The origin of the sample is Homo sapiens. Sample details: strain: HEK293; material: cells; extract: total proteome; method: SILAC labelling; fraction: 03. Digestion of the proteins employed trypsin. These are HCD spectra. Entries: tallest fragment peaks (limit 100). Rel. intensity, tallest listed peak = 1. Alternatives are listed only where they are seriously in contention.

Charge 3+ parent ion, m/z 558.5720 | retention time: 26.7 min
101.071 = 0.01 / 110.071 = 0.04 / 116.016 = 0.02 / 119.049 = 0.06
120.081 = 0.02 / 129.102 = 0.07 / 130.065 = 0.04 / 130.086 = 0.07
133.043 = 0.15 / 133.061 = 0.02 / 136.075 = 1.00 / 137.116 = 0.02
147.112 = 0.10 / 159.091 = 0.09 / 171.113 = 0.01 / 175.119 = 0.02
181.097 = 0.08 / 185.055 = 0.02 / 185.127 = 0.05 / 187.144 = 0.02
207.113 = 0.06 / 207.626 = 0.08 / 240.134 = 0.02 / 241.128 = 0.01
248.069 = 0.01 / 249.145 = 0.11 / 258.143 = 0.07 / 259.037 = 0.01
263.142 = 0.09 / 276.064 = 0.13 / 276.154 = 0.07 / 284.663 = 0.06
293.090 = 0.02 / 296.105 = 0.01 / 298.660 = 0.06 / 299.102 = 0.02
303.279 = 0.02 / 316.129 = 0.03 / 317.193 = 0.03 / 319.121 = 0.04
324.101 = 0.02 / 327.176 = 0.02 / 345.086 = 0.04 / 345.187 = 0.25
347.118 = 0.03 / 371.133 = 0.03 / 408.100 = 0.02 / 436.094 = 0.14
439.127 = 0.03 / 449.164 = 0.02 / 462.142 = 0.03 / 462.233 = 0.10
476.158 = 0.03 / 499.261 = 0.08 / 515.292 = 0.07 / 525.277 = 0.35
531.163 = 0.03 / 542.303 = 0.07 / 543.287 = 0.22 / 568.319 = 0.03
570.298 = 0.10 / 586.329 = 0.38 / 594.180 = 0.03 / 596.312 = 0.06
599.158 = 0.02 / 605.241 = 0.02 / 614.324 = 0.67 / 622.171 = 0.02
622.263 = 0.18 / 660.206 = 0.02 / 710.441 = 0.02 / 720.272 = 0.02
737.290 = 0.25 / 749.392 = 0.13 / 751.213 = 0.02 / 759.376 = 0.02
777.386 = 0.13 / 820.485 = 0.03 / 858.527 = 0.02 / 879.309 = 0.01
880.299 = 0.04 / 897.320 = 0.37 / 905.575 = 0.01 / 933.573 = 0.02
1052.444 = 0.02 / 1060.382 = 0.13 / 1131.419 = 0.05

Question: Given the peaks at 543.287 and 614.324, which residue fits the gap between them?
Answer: gap=71.037; residue=alanine (A); residue mass=71.037

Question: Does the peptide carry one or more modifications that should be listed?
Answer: Reportable modification: yes; carbamidomethylation on C8 and carbamidomethylation on C10.

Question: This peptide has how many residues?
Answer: 13 residues in total.

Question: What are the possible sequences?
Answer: RTSPTAYC(cam)DC(cam)WEK
Posterior probability: 99%

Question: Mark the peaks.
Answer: {"y1-H2O": 129.102, "y1-NH3": 130.086, "C(cam) immonium": 133.043, "Y immonium": 136.075, "y1": 147.112, "W immonium": 159.091, "b2-NH3": 241.128, "int(C(cam)D-CO)": 248.069, "y2-H2O": 258.143, "b5-H2O^2": 263.142, "int(C(cam)D)": 276.064, "y2": 276.154, "int(YC(cam)-CO)": 296.105, "b6-H2O^2": 298.660, "int(WE)": 316.129, "a3": 317.193, "int(C(cam)W-CO)": 319.121, "int(YC(cam))": 324.101, "b3-H2O": 327.176, "b3": 345.187, "int(C(cam)W)": 347.118, "int(C(cam)DC(cam))": 436.094, "int(YC(cam)D)": 439.127, "y6^2": 449.164, "int(DC(cam)W)": 462.142, "y3": 462.233, "int(C(cam)WE)": 476.158, "a5": 515.292, "b5-H2O": 525.277, "b5": 543.287, "a6": 586.329, "b6-H2O": 596.312, "int(YC(cam)DC(cam))": 599.158, "y4-NH3": 605.241, "b6": 614.324, "int(C(cam)DC(cam)W)": 622.171, "y4": 622.263, "y5": 737.290, "a7": 749.392, "b7-H2O": 759.376, "b7": 777.386, "y6-H2O": 879.309, "y6-NH3": 880.299, "y6": 897.320, "b9": 1052.444, "y7": 1060.382, "y8": 1131.419}

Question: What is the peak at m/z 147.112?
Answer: mz=147.112; ion=y1; description=the last residue (K), charge 1+